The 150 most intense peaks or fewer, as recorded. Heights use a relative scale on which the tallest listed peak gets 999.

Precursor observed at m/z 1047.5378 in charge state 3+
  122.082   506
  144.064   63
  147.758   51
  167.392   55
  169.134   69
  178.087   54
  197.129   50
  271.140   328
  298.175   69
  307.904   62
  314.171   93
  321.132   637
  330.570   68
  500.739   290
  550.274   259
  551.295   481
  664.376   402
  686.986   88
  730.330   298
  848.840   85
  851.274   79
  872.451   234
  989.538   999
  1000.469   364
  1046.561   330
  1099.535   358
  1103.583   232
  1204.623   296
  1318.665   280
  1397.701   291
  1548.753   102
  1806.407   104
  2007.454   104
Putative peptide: NGVVKDSANDVVAQPVTQNTNPEVITFQR
How sure: high, 90%
Mods: none
Monoisotopic mass: 3139.5898 Da
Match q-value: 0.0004
Protein match: 60S ribosomal protein L13 (GSPATT00002709001, A0DQJ2)
Protein's organism: Paramecium tetraurelia
Peak assignments: 169.13: internal PV-CO, 197.13: internal PV, 271.14: b3, 298.18: internal PVT, 314.17: internal DVV, 500.74: b10^2, 550.27: b11^2, 551.30: y4, 664.38: y5, 872.45: y15^2, 989.54: y8, 1000.47: b10, 1099.54: b11, 1103.58: y9, 1204.62: y10, 1318.67: y11, 1397.70: b14

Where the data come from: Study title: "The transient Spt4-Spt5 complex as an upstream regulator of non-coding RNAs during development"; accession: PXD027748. Organism(s): Paramecium tetraurelia. Recorded for this sample: material: whole-cell extract; time: beginning of sexual cycle (meiosis); medium: WGP medium, then starved; extract: anti-FLAG immunoprecipitate. The protease used was trypsin. MS/MS acquired on Q Exactive.